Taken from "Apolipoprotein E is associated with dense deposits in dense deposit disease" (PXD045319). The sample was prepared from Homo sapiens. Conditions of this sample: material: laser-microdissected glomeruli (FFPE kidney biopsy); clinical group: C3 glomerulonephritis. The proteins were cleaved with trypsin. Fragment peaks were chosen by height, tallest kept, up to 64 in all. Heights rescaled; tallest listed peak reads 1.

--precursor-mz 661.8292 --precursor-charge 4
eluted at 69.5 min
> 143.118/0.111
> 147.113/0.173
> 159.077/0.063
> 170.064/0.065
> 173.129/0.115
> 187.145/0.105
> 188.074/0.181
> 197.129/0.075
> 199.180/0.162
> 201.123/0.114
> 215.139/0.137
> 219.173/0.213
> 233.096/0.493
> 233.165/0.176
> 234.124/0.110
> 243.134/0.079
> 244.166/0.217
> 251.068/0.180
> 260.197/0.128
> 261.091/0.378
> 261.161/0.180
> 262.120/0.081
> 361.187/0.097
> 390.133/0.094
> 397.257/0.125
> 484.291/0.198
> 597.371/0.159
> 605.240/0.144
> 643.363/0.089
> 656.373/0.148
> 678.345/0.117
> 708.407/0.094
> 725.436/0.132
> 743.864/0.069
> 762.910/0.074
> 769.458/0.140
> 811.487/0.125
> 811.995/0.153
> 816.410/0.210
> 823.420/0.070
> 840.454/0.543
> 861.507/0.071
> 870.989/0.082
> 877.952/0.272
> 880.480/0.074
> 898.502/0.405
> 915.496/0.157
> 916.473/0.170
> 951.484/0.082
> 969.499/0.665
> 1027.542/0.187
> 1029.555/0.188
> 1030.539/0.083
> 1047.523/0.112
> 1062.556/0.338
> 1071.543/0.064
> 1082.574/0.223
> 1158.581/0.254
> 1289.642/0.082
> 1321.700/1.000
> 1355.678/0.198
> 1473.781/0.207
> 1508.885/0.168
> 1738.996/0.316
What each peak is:
m/z 969.499: y8
m/z 840.454: y7
m/z 233.096: a2
m/z 261.091: b2
m/z 1062.556: y19-H2O(2+)
m/z 1158.581: b10
m/z 1082.574: y9
m/z 1355.678: y12
m/z 484.291: y4
m/z 1029.555: b9
m/z 147.113: y1
m/z 597.371: y5
m/z 215.139: internal TL
m/z 725.436: y6
m/z 260.197: y2
m/z 397.257: y3
m/z 678.345: y12(2+)
m/z 173.129: internal IS-CO
m/z 201.123: internal IS
m/z 187.145: internal TL-CO
m/z 390.133: b3
m/z 708.407: y6-NH3
m/z 951.484: y8-H2O
m/z 243.134: internal EI
m/z 197.129: internal TL-H2O
m/z 823.420: y7-NH3
m/z 743.864: y13(2+)
m/z 1071.543: y19(2+)
m/z 159.077: internal GT
Match: MEEIGRISIEMN(deam)GTLEDQLSHLK, fairly confident
Modified residues: deamidation on N12 | Calculated mass: 2643.2884 Da | Mass error: -0.3 ppm | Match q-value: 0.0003 | Protein match: Alpha-actinin-4 (ACTN4, O43707) | Residues: 669-691 | Neutral mass: 2643.288 Da